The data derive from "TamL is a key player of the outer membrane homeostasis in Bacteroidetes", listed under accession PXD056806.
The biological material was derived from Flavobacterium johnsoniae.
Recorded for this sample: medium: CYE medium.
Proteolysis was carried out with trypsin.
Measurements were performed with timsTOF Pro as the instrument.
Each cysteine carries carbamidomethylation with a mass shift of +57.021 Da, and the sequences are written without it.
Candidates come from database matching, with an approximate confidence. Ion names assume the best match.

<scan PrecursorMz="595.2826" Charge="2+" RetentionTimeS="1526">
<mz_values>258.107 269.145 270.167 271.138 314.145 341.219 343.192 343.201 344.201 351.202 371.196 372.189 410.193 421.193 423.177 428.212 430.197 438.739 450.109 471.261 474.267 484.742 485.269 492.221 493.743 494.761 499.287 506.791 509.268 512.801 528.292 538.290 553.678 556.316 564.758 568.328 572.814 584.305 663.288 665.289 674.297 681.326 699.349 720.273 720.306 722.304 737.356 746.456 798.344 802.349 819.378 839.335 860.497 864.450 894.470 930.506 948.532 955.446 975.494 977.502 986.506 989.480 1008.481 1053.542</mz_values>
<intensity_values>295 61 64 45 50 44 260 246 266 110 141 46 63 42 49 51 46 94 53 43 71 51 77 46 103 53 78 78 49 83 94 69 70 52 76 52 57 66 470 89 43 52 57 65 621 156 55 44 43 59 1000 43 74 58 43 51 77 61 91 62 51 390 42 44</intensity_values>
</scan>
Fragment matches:
m/z 421.193: y3
m/z 492.221: y4
m/z 663.288: y6
m/z 720.306: y7
m/z 819.378: y8
m/z 410.193: y8^2+
m/z 989.480: y10
m/z 258.107: b3
m/z 371.196: b4
m/z 584.305: b7
m/z 802.349: y8-17
m/z 509.268: b6-18
m/z 681.326: b8-17
m/z 343.201: a4
Leading candidate: AEGIVGGNAMDR
Probability: 99%
PTMs: none
Molecular formula: C47H80N16O18S
Theoretical neutral mass: 1188.5557 Da
Precursor mass error: -4.3 ppm
Explained intensity: 50%
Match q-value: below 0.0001
From protein: SusC-like TonB-dependent receptor (Fjoh_2043, A5FI95)
Protein positions: 363-374
Organism: Flavobacterium johnsoniae